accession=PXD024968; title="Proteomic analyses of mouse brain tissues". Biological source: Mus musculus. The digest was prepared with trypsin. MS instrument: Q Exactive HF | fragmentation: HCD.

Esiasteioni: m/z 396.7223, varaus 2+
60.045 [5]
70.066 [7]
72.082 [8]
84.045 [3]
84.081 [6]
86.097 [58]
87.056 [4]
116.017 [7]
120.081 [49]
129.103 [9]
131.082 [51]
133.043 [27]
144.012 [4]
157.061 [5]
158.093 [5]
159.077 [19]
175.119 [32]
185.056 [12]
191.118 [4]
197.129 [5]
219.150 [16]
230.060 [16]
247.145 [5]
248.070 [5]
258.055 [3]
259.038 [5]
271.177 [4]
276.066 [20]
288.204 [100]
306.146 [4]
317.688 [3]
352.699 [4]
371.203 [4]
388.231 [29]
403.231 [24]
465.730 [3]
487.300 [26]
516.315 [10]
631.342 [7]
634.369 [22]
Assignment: SAFVNVR
ID confidence: 0.99
Mods: none
Elemental formula: C35H57N11O10
Theoretical neutral mass: 791.4290 Da
Precursor error: +1.3 ppm
Share of listed intensity explained: 45%
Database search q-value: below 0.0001
From protein: Titin (Ttn, A2ASS6)
Protein's organism: Mus musculus
Peak labels: {"a2": 131.082, "F immonium": 120.081, "y1": 175.119, "y3": 388.231, "y4": 487.300, "y5": 634.369, "b2": 159.077, "FV-CO internal": 219.150, "V immonium": 72.082, "y1-NH3": 158.093, "FV internal": 247.145, "a1": 60.045, "N immonium": 87.056, "y3-NH3": 371.203, "b3": 306.146, "y5^2": 317.688}